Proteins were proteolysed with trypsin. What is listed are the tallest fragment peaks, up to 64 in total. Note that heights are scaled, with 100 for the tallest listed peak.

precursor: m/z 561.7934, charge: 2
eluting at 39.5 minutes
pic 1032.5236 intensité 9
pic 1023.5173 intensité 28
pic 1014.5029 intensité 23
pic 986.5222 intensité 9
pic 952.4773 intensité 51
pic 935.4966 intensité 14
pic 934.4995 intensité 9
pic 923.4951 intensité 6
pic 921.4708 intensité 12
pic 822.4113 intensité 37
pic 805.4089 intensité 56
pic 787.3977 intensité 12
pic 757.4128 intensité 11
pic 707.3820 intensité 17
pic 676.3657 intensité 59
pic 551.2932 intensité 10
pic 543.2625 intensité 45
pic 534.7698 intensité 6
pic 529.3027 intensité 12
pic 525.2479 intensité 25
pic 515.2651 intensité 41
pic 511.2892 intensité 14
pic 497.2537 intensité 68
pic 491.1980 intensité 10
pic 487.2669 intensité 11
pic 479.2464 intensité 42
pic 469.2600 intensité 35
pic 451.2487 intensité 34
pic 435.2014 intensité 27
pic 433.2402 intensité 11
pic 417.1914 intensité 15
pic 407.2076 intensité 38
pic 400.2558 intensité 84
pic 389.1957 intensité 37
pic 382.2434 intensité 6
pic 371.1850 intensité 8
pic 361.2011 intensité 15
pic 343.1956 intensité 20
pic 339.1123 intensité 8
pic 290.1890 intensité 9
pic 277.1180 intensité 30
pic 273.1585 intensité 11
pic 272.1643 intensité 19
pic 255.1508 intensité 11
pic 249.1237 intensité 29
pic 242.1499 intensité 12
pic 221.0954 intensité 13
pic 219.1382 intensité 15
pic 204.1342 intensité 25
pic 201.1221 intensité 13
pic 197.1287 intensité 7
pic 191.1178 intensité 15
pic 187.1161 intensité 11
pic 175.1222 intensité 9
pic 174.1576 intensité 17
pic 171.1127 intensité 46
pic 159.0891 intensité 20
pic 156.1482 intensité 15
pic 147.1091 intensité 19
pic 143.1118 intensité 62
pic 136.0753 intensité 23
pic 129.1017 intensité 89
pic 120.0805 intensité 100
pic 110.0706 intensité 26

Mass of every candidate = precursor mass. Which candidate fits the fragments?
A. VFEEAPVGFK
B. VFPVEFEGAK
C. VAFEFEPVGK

Answer: C
Counting the matched b and y ions gives 1 for A, 2 for B and 8 for C.

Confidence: near certain
Ions assigned:
m/z 120.0805: imm. F
m/z 129.1017: y1-H2O
m/z 171.1127: b2
m/z 204.1342: y2
m/z 290.1890: a3
m/z 382.2434: y4-H2O
m/z 400.2558: y4
m/z 511.2892: y5-H2O
m/z 529.3027: y5
m/z 676.3657: y6
m/z 787.3977: y7-H2O
m/z 805.4089: y7
m/z 952.4773: y8
m/z 1023.5173: y9